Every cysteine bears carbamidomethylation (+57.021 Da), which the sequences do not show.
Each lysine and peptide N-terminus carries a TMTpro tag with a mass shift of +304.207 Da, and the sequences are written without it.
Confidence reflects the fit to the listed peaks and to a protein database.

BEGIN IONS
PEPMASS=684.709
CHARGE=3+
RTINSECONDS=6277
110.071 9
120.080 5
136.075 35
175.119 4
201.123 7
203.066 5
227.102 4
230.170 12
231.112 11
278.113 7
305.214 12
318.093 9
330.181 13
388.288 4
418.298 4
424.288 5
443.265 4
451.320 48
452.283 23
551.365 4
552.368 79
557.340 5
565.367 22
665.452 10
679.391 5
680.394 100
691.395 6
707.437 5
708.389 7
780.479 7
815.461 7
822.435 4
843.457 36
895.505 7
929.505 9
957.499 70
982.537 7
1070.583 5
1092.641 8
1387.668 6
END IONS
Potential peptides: {"FLDYNLSDDITK": "99%"}
Chemical formula: C81[13C]14H148N16[15N]4O29
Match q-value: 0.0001
Species: Mus musculus
Residues the ladder does not order: none
Fragment annotation:
| m/z | ion |
|---|---|
| 680.394 | b3 |
| 552.368 | y2 |
| 957.499 | b5 |
| 451.320 | y1 |
| 843.457 | b4 |
| 136.075 | imm(Y) |
| 452.283 | b1 |
| 565.367 | b2 |
| 305.214 | cleaved tag |
| 665.452 | y3 |
| 929.505 | a5 |
| 318.093 | int SDD |
| 982.537 | y6 |
| 201.123 | int LS |
| 278.113 | int YN |
| 895.505 | y5 |
| 815.461 | a4 |
| 780.479 | y4 |
| 1387.668 | b9 |
| 120.080 | imm(F) |
| 203.066 | int SD |
| 424.288 | a1 |
| 1070.583 | b6 |

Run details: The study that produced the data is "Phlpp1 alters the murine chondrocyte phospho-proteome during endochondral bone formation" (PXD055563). Biological source: Mus musculus. Sample conditions: material: chondrocytes; extract: total protein (unenriched); fraction: 07. Enzyme used for proteolysis: trypsin. Acquisition was done on Orbitrap Fusion Lumos.